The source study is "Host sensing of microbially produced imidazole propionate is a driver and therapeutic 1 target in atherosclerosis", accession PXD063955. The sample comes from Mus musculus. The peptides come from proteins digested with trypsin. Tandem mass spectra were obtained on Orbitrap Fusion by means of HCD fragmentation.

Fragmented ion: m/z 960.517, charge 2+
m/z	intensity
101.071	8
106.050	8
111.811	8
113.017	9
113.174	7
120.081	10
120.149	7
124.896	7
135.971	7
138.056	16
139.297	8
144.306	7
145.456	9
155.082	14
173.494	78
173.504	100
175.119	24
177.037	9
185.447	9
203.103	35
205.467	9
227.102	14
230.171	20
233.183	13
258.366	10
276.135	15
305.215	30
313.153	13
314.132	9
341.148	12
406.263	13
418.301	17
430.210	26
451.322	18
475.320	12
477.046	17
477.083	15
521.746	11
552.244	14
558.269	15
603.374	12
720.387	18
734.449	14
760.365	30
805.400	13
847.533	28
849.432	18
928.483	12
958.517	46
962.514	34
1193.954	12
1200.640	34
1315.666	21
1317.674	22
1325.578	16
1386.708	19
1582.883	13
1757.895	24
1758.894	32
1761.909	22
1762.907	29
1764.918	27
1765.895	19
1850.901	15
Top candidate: [TMTpro]-TQADELPAC[Carbamidomethyl]LLSAAR, very strong, 99%
Modifications: a TMTpro tag on the N-terminus and carbamidomethylation on C9; Monoisotopic mass: 1919.0107 Da; Intensity explained: 22%; Bond coverage: 7 of 14; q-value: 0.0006; Protein match: Serine/threonine-protein kinase A-Raf (Araf, P04627); Taxon: Mus musculus; Residues whose order the peaks leave open: P7-A14
Labelled peaks:
101.071  immonium Q
175.119  y1
305.215  intact tag
406.263  b1
720.387  b4
849.432  b5
958.517  y9
962.514  b6
1200.640  y11
1315.666  y12
1386.708  y13